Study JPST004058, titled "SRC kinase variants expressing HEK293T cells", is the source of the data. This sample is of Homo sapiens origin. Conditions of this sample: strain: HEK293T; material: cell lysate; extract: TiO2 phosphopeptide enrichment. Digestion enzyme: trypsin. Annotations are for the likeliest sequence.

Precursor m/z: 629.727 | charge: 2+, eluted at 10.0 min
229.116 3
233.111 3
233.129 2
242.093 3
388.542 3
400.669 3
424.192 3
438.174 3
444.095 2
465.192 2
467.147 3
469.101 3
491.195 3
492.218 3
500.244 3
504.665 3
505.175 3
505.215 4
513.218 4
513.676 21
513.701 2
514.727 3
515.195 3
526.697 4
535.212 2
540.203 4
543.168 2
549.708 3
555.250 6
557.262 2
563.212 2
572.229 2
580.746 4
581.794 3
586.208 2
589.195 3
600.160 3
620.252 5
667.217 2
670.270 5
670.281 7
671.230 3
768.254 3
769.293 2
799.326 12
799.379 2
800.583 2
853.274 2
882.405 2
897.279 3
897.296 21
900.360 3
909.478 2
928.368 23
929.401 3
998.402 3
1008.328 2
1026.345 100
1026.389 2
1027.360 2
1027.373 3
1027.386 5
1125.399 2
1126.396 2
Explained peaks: 233.111 = y2 | 491.195 = y4 | 768.254 = b8 | 897.296 = b9 | 1026.345 = b10 | 513.676 = b10^2 | 1125.399 = b11 | 563.212 = b11^2 | 555.250 = b7-H3PO4 | 670.281 = b8-H3PO4 | 799.326 = b9-H3PO4 | 928.368 = b10-H3PO4 | 1008.328 = b10-H2O | 504.665 = b10-H2O^2 | 580.746 = prec-H3PO4^2 | 229.116 = internal EV | 1126.396 = b11 M+1
Proposed peptides:
1) KGAGDGS(+79.97)DEEVD (likely, 70%)
Observed mass: 1257.439 Da